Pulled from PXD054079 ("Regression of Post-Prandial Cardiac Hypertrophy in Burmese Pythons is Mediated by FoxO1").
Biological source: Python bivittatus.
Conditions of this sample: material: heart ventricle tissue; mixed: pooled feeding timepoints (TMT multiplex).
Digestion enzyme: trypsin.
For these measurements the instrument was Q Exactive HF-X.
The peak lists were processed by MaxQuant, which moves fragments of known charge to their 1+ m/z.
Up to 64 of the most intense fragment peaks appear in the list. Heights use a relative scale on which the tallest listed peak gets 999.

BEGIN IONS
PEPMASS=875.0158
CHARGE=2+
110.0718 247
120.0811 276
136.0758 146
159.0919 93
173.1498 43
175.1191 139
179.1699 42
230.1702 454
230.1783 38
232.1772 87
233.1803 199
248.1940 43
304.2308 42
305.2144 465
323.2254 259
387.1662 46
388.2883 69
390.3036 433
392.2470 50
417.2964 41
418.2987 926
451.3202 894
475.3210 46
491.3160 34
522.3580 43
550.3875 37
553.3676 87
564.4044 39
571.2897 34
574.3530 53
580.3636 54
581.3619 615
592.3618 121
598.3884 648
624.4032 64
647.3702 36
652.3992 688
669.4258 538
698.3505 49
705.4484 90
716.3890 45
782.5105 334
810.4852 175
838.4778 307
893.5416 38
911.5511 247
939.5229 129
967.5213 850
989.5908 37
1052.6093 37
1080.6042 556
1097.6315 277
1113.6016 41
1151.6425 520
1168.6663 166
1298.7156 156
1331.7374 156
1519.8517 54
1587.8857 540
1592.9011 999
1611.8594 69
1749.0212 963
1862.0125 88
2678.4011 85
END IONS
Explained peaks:
* 451.3202 = y1
* 598.3884 = y2
* 669.4258 = y3
* 782.5105 = y4
* 911.5511 = y5
* 1097.6315 = y6
* 1168.6663 = y7
* 1331.7374 = y8
* 418.2987 = b1
* 581.3619 = b2
* 652.3992 = b3
* 838.4778 = b4
* 967.5213 = b5
* 1080.6042 = b6
* 1151.6425 = b7
* 1298.7156 = b8
* 893.5416 = y5-18
* 390.3036 = a1
* 553.3676 = a2
* 624.4032 = a3
* 810.4852 = a4
* 939.5229 = a5
* 1052.6093 = a6
* 1749.0212 = precursor
* 387.1662 = AWE internal
* 120.0811 = immonium F
* 136.0758 = immonium Y
* 159.0919 = immonium W
* 305.2144 = cleaved tag
Candidates, best first:
#1 (tmtpro)-LYAWELAFK(tmtpro) | 0.99
PTMs: a TMTpro tag on the N-terminus and a TMTpro tag on K9
Molecular formula: C74[13C]14H131N13[15N]4O19
Theoretical neutral mass: 1748.0158 Da
Error: +0.7 ppm
Bonds covered: 8 of 8
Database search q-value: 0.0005
From protein: Multidrug resistance-associated protein 1 (ABCC1, A0A9F2RC69)
Species: Python bivittatus
Measured neutral mass: 1748.017 Da
Order taken from the database: none